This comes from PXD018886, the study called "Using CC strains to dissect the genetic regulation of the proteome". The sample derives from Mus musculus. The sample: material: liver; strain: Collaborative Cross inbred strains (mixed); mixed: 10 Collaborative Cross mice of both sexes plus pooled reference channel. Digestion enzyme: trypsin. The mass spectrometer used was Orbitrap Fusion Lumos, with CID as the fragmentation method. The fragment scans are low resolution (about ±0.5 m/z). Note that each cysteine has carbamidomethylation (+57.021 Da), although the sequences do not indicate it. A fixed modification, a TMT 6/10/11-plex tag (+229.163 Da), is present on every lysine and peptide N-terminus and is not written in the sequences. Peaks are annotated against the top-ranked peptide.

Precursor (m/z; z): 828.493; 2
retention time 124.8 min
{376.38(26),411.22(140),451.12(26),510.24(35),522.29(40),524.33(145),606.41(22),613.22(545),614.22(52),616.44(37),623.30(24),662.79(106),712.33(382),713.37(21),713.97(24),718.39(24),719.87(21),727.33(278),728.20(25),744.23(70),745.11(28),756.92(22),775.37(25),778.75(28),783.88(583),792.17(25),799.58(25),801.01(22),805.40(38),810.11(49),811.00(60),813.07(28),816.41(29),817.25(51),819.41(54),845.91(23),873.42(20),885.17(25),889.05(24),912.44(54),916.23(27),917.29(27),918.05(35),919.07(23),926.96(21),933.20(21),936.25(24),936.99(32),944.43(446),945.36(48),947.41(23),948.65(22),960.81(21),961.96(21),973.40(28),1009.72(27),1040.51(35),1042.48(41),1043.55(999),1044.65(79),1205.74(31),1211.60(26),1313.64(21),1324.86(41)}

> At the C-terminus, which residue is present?
Alanine, i.e. A.

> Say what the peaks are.
613.22 y6, 712.33 y7, 912.44 y9, 1040.51 y10, 1313.64 y13, 616.44 b4, 944.43 b7, 1043.55 b8, 1211.60 b10, 1324.86 b11, 727.33 b5-NH3, 819.41 p-H2O^2, 614.22 y6 isotope, 713.37 y7 isotope, 728.20 b5-NH3 isotope, 945.36 b7 isotope, 1044.65 b8 isotope

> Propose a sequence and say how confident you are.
{"ISSVQSIVPALEIA": "99%"}

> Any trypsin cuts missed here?
Zero.

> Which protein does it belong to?
60 kDa heat shock protein, mitochondrial (Hspd1, P63038), residues 251 to 264.

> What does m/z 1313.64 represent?
Ion y13 is the peak at m/z 1313.64: the last 13 residues (SSVQSIVPALEIA), charge 1+.